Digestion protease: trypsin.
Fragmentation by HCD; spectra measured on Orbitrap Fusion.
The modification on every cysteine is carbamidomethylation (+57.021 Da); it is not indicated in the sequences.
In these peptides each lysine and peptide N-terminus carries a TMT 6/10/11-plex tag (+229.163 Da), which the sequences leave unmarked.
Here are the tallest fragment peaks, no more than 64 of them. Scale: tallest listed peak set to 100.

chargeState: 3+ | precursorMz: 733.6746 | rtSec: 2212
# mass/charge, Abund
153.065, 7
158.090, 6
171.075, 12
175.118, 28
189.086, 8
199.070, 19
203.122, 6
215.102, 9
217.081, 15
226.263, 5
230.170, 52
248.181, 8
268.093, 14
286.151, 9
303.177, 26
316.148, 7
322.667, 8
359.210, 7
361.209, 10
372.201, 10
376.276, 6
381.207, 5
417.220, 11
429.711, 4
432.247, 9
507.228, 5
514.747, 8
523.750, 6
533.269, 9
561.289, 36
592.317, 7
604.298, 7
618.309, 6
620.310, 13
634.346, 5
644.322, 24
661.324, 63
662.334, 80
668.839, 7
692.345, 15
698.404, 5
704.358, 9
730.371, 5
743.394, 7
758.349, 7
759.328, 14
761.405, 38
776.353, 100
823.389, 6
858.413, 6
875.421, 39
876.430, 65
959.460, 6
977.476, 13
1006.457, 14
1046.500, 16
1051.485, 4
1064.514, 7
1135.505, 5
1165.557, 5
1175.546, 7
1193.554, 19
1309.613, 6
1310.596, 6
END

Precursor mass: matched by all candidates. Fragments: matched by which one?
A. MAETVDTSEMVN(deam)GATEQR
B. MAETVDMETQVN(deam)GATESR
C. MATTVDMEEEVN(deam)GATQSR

The answer is A, MAETVDTSEMVN(deam)GATEQR. Looking at matched b and y ions, we get 18 for A, 8 for B and 4 for C.

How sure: 0.99
Fragment annotation: 175.118 is y1, 303.177 is y2, 533.269 is y4, 604.298 is y5, 661.324 is y6, 776.353 is y7, 875.421 is y8, 1006.457 is y9, 1135.505 is y10, 361.209 is b1, 432.247 is b2, 561.289 is b3, 662.334 is b4, 761.405 is b5, 876.430 is b6, 977.476 is b7, 1064.514 is b8, 1193.554 is b9, 158.090 is y1-NH3, 286.151 is y2-NH3, 758.349 is y7-H2O, 759.328 is y7-NH3, 644.322 is b4-H2O, 743.394 is b5-H2O, 858.413 is b6-H2O, 959.460 is b7-H2O, 1046.500 is b8-H2O, 1175.546 is b9-H2O, 634.346 is a4, 1165.557 is a9, 171.075 is internal TS-H2O, 189.086 is internal TS, 199.070 is internal DT-H2O, 215.102 is internal VD, 217.081 is internal DT, 316.148 is internal TVD, 230.170 is whole tag